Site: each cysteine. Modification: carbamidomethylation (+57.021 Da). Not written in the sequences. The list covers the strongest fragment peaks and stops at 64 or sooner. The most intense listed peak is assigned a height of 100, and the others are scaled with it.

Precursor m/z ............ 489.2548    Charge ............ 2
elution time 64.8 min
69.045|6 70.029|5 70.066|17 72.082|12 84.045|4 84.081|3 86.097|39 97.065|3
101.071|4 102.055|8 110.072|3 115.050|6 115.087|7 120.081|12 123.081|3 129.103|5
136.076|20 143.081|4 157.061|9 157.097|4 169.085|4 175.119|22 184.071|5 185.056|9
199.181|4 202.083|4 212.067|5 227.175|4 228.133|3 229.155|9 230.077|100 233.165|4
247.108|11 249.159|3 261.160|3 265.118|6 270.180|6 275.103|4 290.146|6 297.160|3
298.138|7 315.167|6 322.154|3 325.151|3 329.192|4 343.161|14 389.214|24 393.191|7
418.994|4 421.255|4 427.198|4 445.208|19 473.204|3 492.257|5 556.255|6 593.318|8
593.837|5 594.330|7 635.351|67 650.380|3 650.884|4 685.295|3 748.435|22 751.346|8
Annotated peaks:
mz,ion
72.08,imm(V)
86.10,imm(L/I)
120.08,imm(F)
175.12,y1
202.08,a2
212.07,b2-H2O
230.08,b2
233.17,internal LF-CO
261.16,internal LF
290.15,y2
315.17,a3
325.15,b3-H2O
343.16,b3
389.21,y3
473.20,b4-NH3
635.35,y5
748.44,y6
Call: NN[Deamidated]LFVVDR
Probability correct: 0.70
Lower-ranked matches: N[Deamidated]NLFVVDR (0.25)
Observed mass: 976.495 Da

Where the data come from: Taxonomy: Homo sapiens. Sample conditions: strain: U2OS; treatment: hydroxyurea; time: 24 h; extract: His10-SUMO-2 conjugate purification (denaturing). The proteins underwent trypsin digestion. Precursors were fragmented using HCD.